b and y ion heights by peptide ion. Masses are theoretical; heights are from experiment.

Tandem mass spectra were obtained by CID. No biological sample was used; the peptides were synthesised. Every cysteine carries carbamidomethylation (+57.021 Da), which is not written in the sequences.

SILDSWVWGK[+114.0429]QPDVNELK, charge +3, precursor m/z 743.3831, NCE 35
(260.197 30) "y2" | (314.207 50) "b3" | (359.193 10) "y6(2+)" | (389.239 30) "y3" | (407.719 180) "y7(2+)"
(429.234 60) "b4" | (471.748 40) "y8(2+)" | (503.282 70) "y4" | (516.266 60) "b5" | (592.817 120) "y9(2+)"
(602.351 110) "y5" | (621.328 480) "y10(2+)" | (643.830 110) "b10(2+)" | (702.346 100) "b6" | (707.859 350) "b11(2+)"
(714.367 630) "y11(2+)" | (717.378 90) "y6" | (756.386 20) "b12(2+)" | (763.902 260) "y12(2+)" | (801.414 100) "b7"
(813.899 20) "b13(2+)" | (814.430 800) "y7" | (856.941 350) "y13(2+)" | (863.433 30) "b14(2+)" | (900.457 360) "y14(2+)"
(920.455 30) "b15(2+)" | (942.489 130) "y8" | (957.971 460) "y15(2+)" | (984.976 50) "b16(2+)" | (987.493 100) "b8"
(1014.513 1000) "y16(2+)" | (1041.518 30) "b17(2+)" | (1044.515 30) "b9" | (1071.055 10) "y17(2+)" | (1241.648 20) "y10"
(1286.653 40) "b10" | (1414.711 40) "b11" | (1427.728 20) "y11" | (1526.796 10) "y12"

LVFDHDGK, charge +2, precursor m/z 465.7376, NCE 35
(204.134 110) "y2" | (213.160 170) "b2" | (319.161 20) "y3" | (360.228 230) "b3" | (392.685 10) "b7(2+)"
(409.196 110) "y7(2+)" | (456.220 250) "y4" | (475.255 10) "b4" | (571.247 100) "y5" | (612.314 20) "b5"
(718.315 1000) "y6" | (727.341 250) "b6" | (817.384 40) "y7"

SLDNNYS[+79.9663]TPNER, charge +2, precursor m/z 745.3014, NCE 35
(304.162 20) "y2" | (316.150 40) "b3" | (392.155 10) "y6(2+)" | (418.204 20) "y3" | (430.193 30) "b4"
(473.687 20) "y7(2+)" | (515.257 790) "y4" | (530.708 30) "y8(2+)" | (544.236 120) "b5" | (587.730 130) "y9(2+)"
(616.305 1000) "y5" | (645.243 190) "y10(2+)" | (701.785 140) "y11(2+)" | (707.299 160) "b6" | (783.303 390) "y6"
(874.298 10) "b7" | (946.367 150) "y7" | (975.346 50) "b8" | (1060.410 90) "y8" | (1174.453 50) "y9"
(1289.479 40) "y10" | (1315.484 20) "b11"

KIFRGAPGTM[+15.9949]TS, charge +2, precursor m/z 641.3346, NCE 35
(354.133 20) "y3" | (385.737 30) "b7(2+)" | (455.181 10) "y4" | (464.772 20) "b9(2+)" | (512.202 20) "y5"
(520.745 30) "y10(2+)" | (538.289 220) "b10(2+)" | (545.356 150) "b4" | (577.287 40) "y11(2+)" | (588.813 380) "b11(2+)"
(602.377 30) "b5" | (609.255 1000) "y6" | (673.414 570) "b6" | (680.292 20) "y7" | (737.313 20) "y8"
(770.467 30) "b7" | (827.489 40) "b8" | (893.415 30) "y9" | (928.536 50) "b9" | (1040.483 80) "y10"
(1075.572 30) "b10" | (1153.567 60) "y11"

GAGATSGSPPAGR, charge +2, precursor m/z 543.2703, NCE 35
(175.119 30) "y1" | (186.087 30) "b3" | (232.140 60) "y2" | (257.124 110) "b4" | (358.172 160) "b5"
(400.230 30) "y4" | (415.212 60) "y9(2+)" | (445.204 150) "b6" | (450.730 10) "y10(2+)" | (479.241 100) "y11(2+)"
(497.283 1000) "y5" | (502.226 120) "b7" | (584.315 220) "y6" | (589.258 180) "b8" | (641.337 430) "y7"
(686.310 70) "b9" | (728.369 390) "y8" | (829.416 370) "y9" | (854.400 50) "b11" | (911.422 20) "b12"
(957.475 20) "y11"